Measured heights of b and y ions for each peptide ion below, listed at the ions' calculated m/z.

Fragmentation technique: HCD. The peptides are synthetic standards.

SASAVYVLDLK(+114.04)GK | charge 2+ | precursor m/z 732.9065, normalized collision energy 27
147.113 4 y1
159.076 9 b2
204.134 8 y2
246.108 7 b3
317.146 25 b4
416.214 19 b5
446.272 10 y3
525.303 2 y8 2+
559.356 10 y4
574.837 3 y9 2+
579.277 10 b6
610.356 1 y10 2+
653.872 3 y11 2+
674.383 24 y5
678.346 5 b7
787.467 47 y6
791.430 2 b8
886.536 39 y7
906.457 3 b9
1049.599 100 y8
1148.667 22 y9
1219.704 6 y10
1261.679 2 b11
1306.737 3 y11

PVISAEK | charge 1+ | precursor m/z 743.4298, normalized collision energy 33
147.113 24 y1
197.128 94 b2
276.155 15 y2
310.213 43 b3
347.193 30 y3
397.245 27 b4
434.225 100 y4
468.282 22 b5
547.309 67 y5
597.324 29 b6
646.377 11 y6

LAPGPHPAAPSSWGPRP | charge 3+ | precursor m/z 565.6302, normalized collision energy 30
116.071 10 y1
185.128 21 b2
306.666 3 y5 2+
350.182 1 y6 2+
369.224 6 y3
426.246 21 y4
442.225 16 y8 2+
477.743 3 y9 2+
561.788 4 y11 2+
612.325 11 y5
630.318 2 y12 2+
678.844 3 y13 2+
699.357 9 y6
707.355 7 y14 2+
755.881 100 y15 2+
786.389 8 y7
883.442 10 y8
954.479 3 y9
1025.516 2 y10
1122.569 12 y11

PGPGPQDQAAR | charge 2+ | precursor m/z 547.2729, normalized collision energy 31
155.081 10 b2
175.119 4 y1
309.156 7 b4
393.199 17 y7 2+
421.709 6 y8 2+
445.252 10 y4
470.236 100 y9 2+
498.746 37 y10 2+
560.279 5 y5
649.294 4 b7
785.390 17 y7
842.411 14 y8
939.464 8 y9
996.486 11 y10

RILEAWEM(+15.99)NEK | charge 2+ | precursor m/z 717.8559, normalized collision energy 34
147.113 34 y1
270.192 6 b2
276.155 19 y2
383.277 10 b3
385.221 4 b6 2+
390.198 23 y3
449.743 5 b7 2+
512.319 35 b4
523.260 4 b8 2+
537.234 12 y4
583.356 47 b5
644.803 4 b10 2+
666.276 5 y5
769.436 66 b6
852.356 3 y6
898.478 100 b7
923.393 4 y7
1045.514 20 b8
1159.556 11 b9
1165.519 2 y9
1288.599 12 b10